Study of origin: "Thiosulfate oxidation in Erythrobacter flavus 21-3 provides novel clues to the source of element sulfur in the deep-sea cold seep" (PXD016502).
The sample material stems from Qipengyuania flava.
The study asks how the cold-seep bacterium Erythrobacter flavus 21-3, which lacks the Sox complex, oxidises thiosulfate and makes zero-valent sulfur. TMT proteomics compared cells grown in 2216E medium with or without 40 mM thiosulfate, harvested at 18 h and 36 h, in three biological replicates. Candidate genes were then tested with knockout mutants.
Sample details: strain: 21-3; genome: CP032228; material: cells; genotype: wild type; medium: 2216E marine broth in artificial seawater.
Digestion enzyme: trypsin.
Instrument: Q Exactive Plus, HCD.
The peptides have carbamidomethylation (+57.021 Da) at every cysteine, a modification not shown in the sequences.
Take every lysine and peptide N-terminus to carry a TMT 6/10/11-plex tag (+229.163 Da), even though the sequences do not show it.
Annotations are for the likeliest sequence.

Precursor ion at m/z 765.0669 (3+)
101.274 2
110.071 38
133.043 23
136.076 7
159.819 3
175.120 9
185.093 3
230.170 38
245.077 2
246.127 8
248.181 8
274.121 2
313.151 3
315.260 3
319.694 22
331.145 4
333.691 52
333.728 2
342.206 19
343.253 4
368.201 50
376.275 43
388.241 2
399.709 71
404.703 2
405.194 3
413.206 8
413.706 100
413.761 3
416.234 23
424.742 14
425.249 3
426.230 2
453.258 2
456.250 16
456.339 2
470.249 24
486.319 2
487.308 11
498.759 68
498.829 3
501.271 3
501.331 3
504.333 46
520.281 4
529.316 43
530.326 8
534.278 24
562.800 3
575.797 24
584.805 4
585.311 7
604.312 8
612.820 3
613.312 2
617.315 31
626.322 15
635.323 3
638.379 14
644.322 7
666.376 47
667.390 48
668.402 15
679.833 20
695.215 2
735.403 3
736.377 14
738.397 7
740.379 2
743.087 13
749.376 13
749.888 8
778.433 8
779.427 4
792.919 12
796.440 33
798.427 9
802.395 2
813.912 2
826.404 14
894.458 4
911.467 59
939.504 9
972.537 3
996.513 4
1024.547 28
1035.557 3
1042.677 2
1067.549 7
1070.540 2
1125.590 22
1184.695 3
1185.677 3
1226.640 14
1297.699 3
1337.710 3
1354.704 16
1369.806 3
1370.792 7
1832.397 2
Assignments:
376.275 y1
504.333 y2
667.390 y3
796.440 y4
911.467 y5
1024.547 y6
1125.590 y7
1226.640 y8
1354.704 y10
416.234 b2
529.316 b3
666.376 b4
333.691 b4^2+
826.404 b5
413.706 b5^2+
470.249 b6^2+
996.513 b7
498.759 b7^2+
1067.549 b8
534.278 b8^2+
584.805 b9^2+
635.323 b10^2+
749.376 b12^2+
813.912 b13^2+
486.319 y2-H2O
487.308 y2-NH3
778.433 y4-H2O
404.703 b5-H2O^2+
575.797 b9-H2O^2+
626.322 b10-H2O^2+
740.379 b12-H2O^2+
388.241 a2
638.379 a4
245.077 DE internal
246.127 CI-CO internal
274.121 CI internal
331.145 CIG internal
110.071 immonium H
133.043 immonium C(cam)
136.076 immonium Y
230.170 whole tag
Shortlist:
#1 GELHCIGATTLDEYQK, probability 0.99
Calculated mass: 2292.1826 Da; Matched intensity: 66%; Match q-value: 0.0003; Precursor neutral mass: 2292.179 Da; Stretches of unproven order: G1-E2